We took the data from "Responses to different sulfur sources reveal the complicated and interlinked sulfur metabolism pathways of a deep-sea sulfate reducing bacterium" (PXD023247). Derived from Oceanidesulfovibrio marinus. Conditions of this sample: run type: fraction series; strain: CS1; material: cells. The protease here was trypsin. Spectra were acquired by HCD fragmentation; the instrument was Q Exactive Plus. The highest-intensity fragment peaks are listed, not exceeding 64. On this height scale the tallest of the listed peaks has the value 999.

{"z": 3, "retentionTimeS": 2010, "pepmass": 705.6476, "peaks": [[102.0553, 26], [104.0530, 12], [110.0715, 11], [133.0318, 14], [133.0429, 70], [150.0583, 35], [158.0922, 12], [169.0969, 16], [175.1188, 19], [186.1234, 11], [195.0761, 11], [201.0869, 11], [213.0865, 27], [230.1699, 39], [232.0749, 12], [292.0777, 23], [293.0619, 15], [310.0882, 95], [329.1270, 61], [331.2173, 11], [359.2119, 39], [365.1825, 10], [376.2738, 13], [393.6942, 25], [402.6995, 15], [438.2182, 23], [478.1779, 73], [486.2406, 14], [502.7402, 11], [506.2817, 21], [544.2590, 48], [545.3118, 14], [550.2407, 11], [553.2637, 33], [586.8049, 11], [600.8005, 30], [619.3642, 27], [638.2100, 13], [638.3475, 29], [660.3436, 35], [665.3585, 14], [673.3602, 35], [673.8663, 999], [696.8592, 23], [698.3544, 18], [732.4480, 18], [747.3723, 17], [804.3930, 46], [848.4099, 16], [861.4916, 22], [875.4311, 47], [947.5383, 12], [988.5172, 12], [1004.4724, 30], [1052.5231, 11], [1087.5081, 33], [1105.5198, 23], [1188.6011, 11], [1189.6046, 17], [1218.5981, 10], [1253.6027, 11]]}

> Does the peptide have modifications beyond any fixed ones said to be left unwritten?
Yes (a TMT 6/10/11-plex tag on the N-terminus, carbamidomethylation on C14 and carbamidomethylation on C17).

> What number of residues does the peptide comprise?
It has 18 residues.

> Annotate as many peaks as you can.
102.0553 is immonium E, 104.0530 is immonium M, 133.0429 is immonium C(cam), 150.0583 is y1, 230.1699 is whole tag, 292.0777 is y2-H2O, 310.0882 is y2, 478.1779 is y4, 545.3118 is b3, 638.2100 is y5, 660.3436 is b4, 747.3723 is b5, 804.3930 is b6, 875.4311 is b7, 1004.4724 is b8, 1087.5081 is b9-H2O, 1105.5198 is b9, 1218.5981 is b10

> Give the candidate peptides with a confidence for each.
[TMT6plex]-SVEDSGAETLATSC[Carbamidomethyl]PAC[Carbamidomethyl]M 99%

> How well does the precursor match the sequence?
Theory gives m/z 705.6462; the error is then +1.9 ppm.

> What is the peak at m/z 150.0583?
The ion y1 gives the peak at m/z 150.0583; it corresponds to the last residue (M), charge 1+.